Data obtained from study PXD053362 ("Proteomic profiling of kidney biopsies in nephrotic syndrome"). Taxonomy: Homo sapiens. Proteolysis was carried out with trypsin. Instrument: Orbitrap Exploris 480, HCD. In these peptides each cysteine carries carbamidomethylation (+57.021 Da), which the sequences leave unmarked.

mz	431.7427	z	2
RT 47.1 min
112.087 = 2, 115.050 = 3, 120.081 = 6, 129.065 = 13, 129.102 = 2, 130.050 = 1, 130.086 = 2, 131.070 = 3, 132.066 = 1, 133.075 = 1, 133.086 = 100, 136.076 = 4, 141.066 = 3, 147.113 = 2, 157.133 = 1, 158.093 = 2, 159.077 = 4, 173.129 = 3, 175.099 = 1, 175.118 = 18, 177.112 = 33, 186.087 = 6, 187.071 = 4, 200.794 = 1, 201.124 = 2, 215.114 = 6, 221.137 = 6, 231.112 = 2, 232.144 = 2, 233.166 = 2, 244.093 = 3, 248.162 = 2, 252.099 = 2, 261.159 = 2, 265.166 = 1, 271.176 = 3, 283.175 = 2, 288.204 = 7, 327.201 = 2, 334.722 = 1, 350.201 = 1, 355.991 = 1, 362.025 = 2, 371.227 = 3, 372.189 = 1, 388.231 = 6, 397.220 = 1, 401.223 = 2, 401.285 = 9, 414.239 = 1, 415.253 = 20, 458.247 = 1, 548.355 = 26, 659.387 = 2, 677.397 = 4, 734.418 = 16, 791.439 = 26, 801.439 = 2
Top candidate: AGGEFLLR, 99%
Molecular formula: C39H63N11O11
Neutral mass: 861.471 Da
Marked peaks:
791.439	y7
548.355	y4
175.118	y1
734.418	y6
129.065	b2
401.285	y3
288.204	y2
120.081	immonium F
186.087	b3
677.397	y5
244.093	GGE internal
271.176	y2-NH3
158.093	a3
112.087	immonium R-NH3
659.387	y5-H2O